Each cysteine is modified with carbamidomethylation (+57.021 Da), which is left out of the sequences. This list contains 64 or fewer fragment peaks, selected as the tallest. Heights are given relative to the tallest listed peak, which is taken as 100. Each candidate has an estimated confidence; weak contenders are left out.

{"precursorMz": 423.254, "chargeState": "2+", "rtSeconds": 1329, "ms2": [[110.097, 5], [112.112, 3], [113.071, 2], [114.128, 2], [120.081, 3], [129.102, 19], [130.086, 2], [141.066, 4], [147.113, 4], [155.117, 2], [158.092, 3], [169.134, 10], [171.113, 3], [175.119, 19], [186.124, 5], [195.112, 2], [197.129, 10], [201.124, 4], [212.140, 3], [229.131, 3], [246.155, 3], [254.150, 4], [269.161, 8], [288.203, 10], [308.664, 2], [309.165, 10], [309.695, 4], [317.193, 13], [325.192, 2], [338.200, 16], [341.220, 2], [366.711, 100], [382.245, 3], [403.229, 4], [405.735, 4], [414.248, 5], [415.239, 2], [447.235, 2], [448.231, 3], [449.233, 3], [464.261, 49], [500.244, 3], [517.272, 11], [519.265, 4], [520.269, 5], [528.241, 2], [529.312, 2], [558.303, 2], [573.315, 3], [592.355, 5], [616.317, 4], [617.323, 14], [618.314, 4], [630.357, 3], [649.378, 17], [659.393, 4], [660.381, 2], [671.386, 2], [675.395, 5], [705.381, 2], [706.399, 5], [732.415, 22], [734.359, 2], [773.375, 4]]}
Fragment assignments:
  112.11 a1
  120.08 imm. F
  158.09 y1-NH3
  169.13 a2
  175.12 y1
  197.13 b2
  229.13 y2-NH3
  246.16 y2
  254.15 b3
  317.19 y3
  325.19 y6²⁺
  382.25 b4
  414.25 precursor-H2O²⁺
  447.24 y4-NH3
  464.26 y4
  529.31 b5
  592.36 y5
  649.38 y6
  671.39 b7
  706.40 y7
Top candidate: (+26.02)-LGGKFAAR (possible, 50%)
Observed mass: 844.493 Da

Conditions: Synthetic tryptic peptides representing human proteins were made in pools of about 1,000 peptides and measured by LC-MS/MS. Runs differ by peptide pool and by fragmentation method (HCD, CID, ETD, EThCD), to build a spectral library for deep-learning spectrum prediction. Sample details: run type: standard; material: synthetic tryptic peptide pool. Instrument: Orbitrap Fusion ETD, HCD. The sample consists of synthetic peptides.